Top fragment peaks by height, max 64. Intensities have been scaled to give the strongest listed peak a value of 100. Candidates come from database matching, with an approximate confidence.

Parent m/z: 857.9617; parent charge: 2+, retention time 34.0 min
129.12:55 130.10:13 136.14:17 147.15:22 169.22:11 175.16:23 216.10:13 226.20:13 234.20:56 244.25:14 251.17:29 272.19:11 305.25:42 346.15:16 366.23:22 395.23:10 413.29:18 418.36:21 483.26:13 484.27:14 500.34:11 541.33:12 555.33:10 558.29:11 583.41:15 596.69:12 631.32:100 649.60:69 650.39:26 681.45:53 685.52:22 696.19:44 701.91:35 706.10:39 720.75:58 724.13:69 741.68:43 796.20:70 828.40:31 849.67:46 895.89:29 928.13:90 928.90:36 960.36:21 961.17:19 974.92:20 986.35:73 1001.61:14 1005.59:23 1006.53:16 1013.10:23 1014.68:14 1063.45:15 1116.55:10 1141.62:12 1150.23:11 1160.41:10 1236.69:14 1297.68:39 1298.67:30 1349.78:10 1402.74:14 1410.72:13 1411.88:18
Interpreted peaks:
y1 147.15
y2 234.20
y3 305.25
y4 418.36
y7^2 413.29
y10^2 583.41
y11 1236.69
y12 1349.78
b2 251.17
b3 366.23
b9 1005.59
b11 1297.68
b11^2 649.60
b12 1410.72
b12^2 706.10
b13^2 741.68
y1-H2O 129.12
y2-H2O 216.10
imm Y 136.14
b9 13C 1006.53
b11 13C 1298.67
Putative peptide: IHDLALRADYEIASK - 99%
Elemental formula: C76H123N21O24
Monoisotopic mass: 1713.9050 Da
Mass error: +2.3 ppm
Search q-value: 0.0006
Protein: Putative RNA-binding protein Luc7-like 1 (Luc7l, Q9CYI4)
Measured neutral mass: 1713.909 Da

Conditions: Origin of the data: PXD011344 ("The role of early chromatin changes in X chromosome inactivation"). Origin (species): Mus musculus. Sample details: strain: TX1072 female embryonic stem cell line or derived clone; material: embryonic stem cell nuclear extract; extract: anti-FLAG immunoprecipitation, on-bead digest. Digestion: trypsin. For these measurements the instrument was Orbitrap Fusion and fragmentation was done by HCD. Fragment m/z values are accurate only to about 0.5.